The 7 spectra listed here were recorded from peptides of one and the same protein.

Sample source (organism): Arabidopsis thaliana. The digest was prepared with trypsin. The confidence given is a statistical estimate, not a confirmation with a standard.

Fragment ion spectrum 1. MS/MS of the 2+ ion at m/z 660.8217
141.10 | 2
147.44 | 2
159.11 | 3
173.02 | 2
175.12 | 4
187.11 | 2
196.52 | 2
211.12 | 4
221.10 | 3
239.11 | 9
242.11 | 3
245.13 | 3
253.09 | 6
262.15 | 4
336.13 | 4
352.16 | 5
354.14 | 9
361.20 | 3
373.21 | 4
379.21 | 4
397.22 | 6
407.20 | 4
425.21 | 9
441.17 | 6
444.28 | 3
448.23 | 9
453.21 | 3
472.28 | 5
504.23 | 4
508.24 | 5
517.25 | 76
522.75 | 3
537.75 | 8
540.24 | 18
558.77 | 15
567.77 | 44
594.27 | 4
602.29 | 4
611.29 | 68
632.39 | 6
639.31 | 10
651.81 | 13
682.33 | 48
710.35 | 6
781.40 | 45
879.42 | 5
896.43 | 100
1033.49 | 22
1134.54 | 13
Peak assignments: y7 896.43 | y8(2+) 517.25 | y4 611.29 | y5 682.33 | y6 781.40 | y9(2+) 567.77 | y8 1033.49 | b5 540.24 | y9-H2O(2+) 558.77 | precursor-H2O(2+) 651.81 | y9 1134.54 | b6 639.31 | b4 425.21 | int(TH) 239.11 | int(THD) 354.14 | y3 448.23 | int(STHD) 441.17 | b7 710.35 | a4 397.22 | int(HD) 253.09 | int(HDV) 352.16 | y8-H2O(2+) 508.24 | int(THD-H2O) 336.13 | y10-H2O(2+) 602.29 | b4-H2O 407.20 | y4-NH3 594.27 | y1 175.12 | int(TH-CO) 211.12 | y2 262.15 | int(TH-H2O) 221.10 | y2-NH3 245.13 | int(THDV) 453.21 | a2 159.11 | b2 187.11
Peptide: VSTHDVAYWSR (high)

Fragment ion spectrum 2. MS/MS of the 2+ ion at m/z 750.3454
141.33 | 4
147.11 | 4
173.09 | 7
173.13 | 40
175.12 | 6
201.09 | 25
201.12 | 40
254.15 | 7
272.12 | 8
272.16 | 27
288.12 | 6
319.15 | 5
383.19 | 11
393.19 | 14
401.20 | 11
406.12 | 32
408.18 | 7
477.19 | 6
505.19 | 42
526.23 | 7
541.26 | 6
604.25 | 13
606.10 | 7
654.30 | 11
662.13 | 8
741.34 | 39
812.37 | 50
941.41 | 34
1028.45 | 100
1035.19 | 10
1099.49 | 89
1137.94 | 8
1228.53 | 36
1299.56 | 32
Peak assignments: y9 1028.45 | y10 1099.49 | y7 812.37 | a2 173.13 | b2 201.12 | y6 741.34 | y11 1228.53 | y8 941.41 | y12 1299.56 | b3 272.16 | int(AE) 201.09 | y3 393.19 | y5 654.30 | b4-H2O 383.19 | b4 401.20 | int(AEA) 272.12 | b3-H2O 254.15 | int(AE-CO) 173.09 | b6-H2O 541.26 | int(EAS) 288.12 | y1 175.12
Peptide: SLAEASEASNFSMR (high)

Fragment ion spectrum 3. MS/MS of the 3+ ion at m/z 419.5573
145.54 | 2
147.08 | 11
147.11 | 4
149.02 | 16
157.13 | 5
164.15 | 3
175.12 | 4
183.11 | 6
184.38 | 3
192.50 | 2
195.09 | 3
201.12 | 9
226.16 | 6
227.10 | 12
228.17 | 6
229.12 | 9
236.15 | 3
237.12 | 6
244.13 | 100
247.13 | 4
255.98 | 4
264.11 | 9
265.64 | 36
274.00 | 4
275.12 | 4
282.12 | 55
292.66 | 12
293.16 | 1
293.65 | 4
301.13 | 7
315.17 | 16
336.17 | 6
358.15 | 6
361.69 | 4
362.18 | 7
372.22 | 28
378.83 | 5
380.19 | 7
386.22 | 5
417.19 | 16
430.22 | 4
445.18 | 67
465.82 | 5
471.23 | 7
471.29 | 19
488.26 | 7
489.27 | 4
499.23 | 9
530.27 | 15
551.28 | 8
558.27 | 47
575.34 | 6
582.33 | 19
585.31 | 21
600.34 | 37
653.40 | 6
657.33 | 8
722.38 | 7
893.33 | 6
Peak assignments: y2 244.13 | b4 445.18 | b3 282.12 | b5 558.27 | y5 600.34 | y3 372.22 | y4 471.29 | y5-H2O 582.33 | a4 417.19 | a5 530.27 | y2-NH3 227.10 | y1 147.08 | int(VE-CO) 201.12 | b3-H2O 264.11 | int(VE) 229.12 | b6 657.33 | int(GHYI) 471.23 | int(HY) 301.13 | int(GHY) 358.15 | int(VK) 228.17 | int(KP) 226.16 | int(GH) 195.09 | y4(2+) 236.15
Peptide: SGHYIVEVKPQ (high)

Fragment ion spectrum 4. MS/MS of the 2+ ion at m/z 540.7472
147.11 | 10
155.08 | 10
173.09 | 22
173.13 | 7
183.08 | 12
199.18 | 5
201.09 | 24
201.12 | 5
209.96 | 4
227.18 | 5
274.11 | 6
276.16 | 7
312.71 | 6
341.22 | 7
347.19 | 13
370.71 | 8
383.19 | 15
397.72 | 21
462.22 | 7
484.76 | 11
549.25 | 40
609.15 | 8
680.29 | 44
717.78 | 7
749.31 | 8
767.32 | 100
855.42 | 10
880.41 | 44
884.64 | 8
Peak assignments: y7 767.32 | y6 680.29 | y8 880.41 | y5 549.25 | b2 201.09 | a2 173.09 | b4-H2O 383.19 | y3 347.19 | b2-H2O 183.08 | y1 147.11 | y7-H2O 749.31 | y4 462.22 | y2 276.16 | int(LS-CO) 173.13 | int(SDA) 274.11 | int(LS) 201.12
Peptide: EALSMSDAEK (high)

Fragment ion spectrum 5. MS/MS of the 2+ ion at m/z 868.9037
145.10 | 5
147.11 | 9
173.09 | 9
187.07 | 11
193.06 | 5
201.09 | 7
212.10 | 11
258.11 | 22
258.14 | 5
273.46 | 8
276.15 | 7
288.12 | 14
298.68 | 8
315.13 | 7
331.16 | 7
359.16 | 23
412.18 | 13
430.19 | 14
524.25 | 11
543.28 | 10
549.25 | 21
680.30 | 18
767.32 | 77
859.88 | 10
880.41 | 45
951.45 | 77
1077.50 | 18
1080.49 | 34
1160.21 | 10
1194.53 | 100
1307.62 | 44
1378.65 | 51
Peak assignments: y11 1194.53 | y9 951.45 | y7 767.32 | y13 1378.65 | y8 880.41 | y12 1307.62 | y10 1080.49 | b4 359.16 | int(GEA) 258.11 | y5 549.25 | y6 680.30 | int(TGE) 288.12 | b5 430.19 | b5-H2O 412.18 | b3-H2O 212.10 | int(GE) 187.07 | b6 543.28 | y1 147.11 | b2 173.09 | a4 331.16 | int(NEA) 315.13 | int(EA) 201.09 | y2 276.15 | a2 145.10 | y2-H2O 258.14
Peptide: ATGEALNEALSMSDAEK (high)

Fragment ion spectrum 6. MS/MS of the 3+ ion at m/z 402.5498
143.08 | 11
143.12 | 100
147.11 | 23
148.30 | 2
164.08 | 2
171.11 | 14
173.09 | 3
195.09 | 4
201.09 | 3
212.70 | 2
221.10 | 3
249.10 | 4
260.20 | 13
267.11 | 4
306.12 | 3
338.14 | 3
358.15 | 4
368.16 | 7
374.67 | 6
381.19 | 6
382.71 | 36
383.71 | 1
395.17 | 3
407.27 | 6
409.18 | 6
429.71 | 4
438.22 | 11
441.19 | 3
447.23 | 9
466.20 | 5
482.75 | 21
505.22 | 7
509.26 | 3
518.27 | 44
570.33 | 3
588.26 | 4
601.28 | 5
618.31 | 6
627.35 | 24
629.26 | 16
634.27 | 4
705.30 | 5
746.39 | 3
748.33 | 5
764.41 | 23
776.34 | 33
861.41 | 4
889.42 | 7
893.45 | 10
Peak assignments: a2 143.12 | y9(2+) 518.27 | y6(2+) 382.71 | y5 627.35 | y1 147.11 | y6 764.41 | y8(2+) 482.75 | b2 171.11 | y2 260.20 | int(AA) 143.08 | y7-H2O(2+) 438.22 | y7 893.45 | y7(2+) 447.23 | int(GYF) 368.16 | int(HGYF) 505.22 | int(AAEH) 409.18 | y3 407.27 | b7-H2O 618.31 | int(HGY) 358.15 | int(HG) 195.09 | int(EH-H2O) 249.10 | int(EH) 267.11 | y9-H2O(2+) 509.26 | y4 570.33 | int(AE-CO) 173.09 | int(AEH) 338.14 | int(AEHG) 395.17 | int(AE) 201.09
Peptide: GIAAEHGYFLK (high)

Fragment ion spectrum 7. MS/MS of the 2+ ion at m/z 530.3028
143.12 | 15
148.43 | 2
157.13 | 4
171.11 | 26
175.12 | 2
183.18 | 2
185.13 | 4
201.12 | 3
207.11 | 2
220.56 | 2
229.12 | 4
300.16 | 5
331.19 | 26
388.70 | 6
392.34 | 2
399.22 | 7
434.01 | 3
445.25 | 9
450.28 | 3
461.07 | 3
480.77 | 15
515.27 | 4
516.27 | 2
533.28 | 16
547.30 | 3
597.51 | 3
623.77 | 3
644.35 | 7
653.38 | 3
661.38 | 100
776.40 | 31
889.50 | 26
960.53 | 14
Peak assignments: y5 661.38 | y6 776.40 | y5(2+) 331.19 | b2 171.11 | y7 889.50 | y8(2+) 480.77 | a2 143.12 | y8 960.53 | y7(2+) 445.25 | b4 399.22 | y5-NH3 644.35 | y6(2+) 388.70 | int(ALD) 300.16 | int(AL) 185.13 | int(LD) 229.12 | int(AL-CO) 157.13 | int(PNFR) 515.27 | y3 450.28 | y4-NH3 547.30 | int(LD-CO) 201.12
Peptide: VALDPNFRK (high)

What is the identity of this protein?
Probable alpha,alpha-trehalose-phosphate synthase [UDP-forming] 7 (TPS7, Q9LMI0).

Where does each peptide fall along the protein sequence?
ATGEALNEALSMSDAEK (495-511), EALSMSDAEK (502-511), VSTHDVAYWSR (522-532), VALDPNFRK (562-570), GIAAEHGYFLK (647-657), SGHYIVEVKPQ (738-748), SLAEASEASNFSMR (832-845).

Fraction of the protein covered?
73/851 residues (9%).